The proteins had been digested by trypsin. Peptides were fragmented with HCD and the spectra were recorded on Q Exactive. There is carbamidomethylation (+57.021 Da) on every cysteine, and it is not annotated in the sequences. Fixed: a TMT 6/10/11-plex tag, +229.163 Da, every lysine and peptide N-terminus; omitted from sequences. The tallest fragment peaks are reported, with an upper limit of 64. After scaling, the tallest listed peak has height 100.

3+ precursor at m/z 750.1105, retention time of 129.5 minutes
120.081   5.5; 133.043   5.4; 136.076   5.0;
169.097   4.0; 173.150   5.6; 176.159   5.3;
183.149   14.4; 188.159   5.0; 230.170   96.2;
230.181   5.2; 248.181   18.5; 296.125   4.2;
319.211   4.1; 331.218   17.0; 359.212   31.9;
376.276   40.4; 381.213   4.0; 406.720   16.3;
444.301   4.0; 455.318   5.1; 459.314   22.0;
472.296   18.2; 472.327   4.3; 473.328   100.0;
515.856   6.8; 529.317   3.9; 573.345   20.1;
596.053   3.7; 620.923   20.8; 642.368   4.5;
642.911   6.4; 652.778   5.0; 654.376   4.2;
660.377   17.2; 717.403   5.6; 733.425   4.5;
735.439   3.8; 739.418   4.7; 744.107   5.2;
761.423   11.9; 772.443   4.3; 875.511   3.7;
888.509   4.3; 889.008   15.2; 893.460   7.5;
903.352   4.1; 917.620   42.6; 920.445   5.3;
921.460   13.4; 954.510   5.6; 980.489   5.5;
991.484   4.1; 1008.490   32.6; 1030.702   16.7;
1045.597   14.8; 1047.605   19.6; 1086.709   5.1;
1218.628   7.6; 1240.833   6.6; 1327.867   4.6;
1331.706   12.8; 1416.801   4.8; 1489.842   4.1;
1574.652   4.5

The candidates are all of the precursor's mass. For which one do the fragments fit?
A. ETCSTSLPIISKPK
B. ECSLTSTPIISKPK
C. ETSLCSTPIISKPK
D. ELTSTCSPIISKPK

The peptide is ELTSTCSPIISKPK (D). Match counts for b and y ions: 13 for A, 13 for B, 14 for C and 19 for D.

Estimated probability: 0.99
Interpreted peaks: immonium C(cam) 133.043 | cleaved tag 230.170 | a1 331.218 | b1 359.212 | y1 376.276 | a2 444.301 | y2-18 455.318 | y4^2 459.314 | b2 472.296 | y2 473.328 | y5^2 515.856 | b3 573.345 | y7^2 620.923 | b4-18 642.368 | b4 660.377 | a5 733.425 | parent-18^3 744.107 | b5 761.423 | b12^2 888.509 | a6 893.460 | y4 917.620 | b6 921.460 | a7 980.489 | b7 1008.490 | y5 1030.702 | b9 1218.628 | y7 1240.833 | y8 1327.867 | b10 1331.706